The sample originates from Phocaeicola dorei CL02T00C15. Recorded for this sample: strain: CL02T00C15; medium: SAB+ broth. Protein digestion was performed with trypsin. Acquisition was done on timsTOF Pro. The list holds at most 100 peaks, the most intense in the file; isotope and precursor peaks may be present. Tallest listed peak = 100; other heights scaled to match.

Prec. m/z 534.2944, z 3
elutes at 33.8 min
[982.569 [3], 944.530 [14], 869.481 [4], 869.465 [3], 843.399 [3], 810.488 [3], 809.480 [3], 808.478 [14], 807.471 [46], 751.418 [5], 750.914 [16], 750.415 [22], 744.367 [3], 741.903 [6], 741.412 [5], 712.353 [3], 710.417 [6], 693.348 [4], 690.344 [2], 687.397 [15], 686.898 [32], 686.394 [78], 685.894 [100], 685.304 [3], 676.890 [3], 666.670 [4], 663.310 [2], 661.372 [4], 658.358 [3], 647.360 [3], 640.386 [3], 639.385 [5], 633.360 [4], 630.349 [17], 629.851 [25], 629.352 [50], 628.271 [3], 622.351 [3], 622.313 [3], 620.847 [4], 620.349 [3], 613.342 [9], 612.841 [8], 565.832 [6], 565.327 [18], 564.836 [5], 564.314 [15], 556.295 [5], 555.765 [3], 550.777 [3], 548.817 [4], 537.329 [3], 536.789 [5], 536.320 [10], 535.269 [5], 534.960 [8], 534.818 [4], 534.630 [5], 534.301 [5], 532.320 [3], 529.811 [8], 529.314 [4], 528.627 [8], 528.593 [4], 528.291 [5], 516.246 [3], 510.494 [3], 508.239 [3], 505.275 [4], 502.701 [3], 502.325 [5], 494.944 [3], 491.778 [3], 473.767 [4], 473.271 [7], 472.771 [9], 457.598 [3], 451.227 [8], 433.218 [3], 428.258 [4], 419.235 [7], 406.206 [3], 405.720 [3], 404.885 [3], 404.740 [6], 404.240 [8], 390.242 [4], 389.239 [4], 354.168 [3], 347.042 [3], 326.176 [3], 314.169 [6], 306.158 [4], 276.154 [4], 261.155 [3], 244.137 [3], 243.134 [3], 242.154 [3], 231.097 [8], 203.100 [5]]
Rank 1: TELEALHPAHIIEK [almost certain]
Mods: none
Formula: C72H117N19O22
Matched intensity: 70%
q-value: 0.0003
Precursor neutral mass: 1599.861 Da
Residues the ladder does not order: E13-K14
Annotation: 276.154 y_2, 389.239 y_3, 502.325 y_4, 639.385 y_5, 710.417 y_6, 807.471 y_7, 404.240 y_7 2+, 944.530 y_8, 472.771 y_8 2+, 529.314 y_9 2+, 564.836 y_10 2+, 629.352 y_11 2+, 685.894 y_12 2+, 457.598 y_12 3+, 750.415 y_13 2+, 231.097 b_2, 622.351 y_5-NH3, 620.349 y_11-H2O 2+, 620.847 y_11-NH3 2+, 676.890 y_12-H2O 2+, 741.412 y_13-H2O 2+, 741.903 y_13-NH3 2+, 326.176 b_3-H2O, 203.100 a_2, 528.291 parent-H2O 3+, 528.627 parent-NH3 3+, 243.134 int(EL), 306.158 int(HPA), 314.169 int(LEA), 451.227 int(EALH), 532.320 int(PAHII), 404.740 y_7 2+ iso1, 473.271 y_8 2+ iso1, 629.851 y_11 2+ iso1, 630.349 y_11 2+ iso2, 640.386 y_5 iso1, 686.394 y_12 2+ iso1, 686.898 y_12 2+ iso2, 687.397 y_12 2+ iso3, 750.914 y_13 2+ iso1, 751.418 y_13 2+ iso2, 808.478 y_7 iso1, 809.480 y_7 iso2, 810.488 y_7 iso3